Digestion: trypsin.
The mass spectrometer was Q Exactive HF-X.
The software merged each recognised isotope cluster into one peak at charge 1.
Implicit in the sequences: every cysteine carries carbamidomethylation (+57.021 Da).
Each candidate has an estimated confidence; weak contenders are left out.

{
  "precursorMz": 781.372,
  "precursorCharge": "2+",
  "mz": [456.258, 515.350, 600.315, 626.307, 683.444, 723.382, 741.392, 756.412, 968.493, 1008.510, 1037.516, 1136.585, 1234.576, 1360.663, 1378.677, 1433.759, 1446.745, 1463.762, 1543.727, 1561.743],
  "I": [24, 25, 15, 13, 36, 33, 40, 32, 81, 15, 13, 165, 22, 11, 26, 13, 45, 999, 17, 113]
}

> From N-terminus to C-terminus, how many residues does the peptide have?
The peptide has 14 residues.

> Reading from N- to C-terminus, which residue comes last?
Arginine (R).

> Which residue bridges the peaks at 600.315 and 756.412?
Spacing 156.097 -> arginine (R), residue mass 156.101.

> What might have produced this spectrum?
LVDVS(ph)PDRGSPPSR
Confidence: confident, 99%

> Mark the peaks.
y4: 456.258
y6: 600.315
y12-H3PO4++: 626.307
y7: 756.412
y9: 968.493
b10-H3PO4: 1008.510
y10-H3PO4: 1037.516
y11-H3PO4: 1136.585
p: 1561.743

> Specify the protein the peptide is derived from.
G2 and S phase-expressed protein 1 (GTSE1, Q9NYZ3), residues 590 to 603.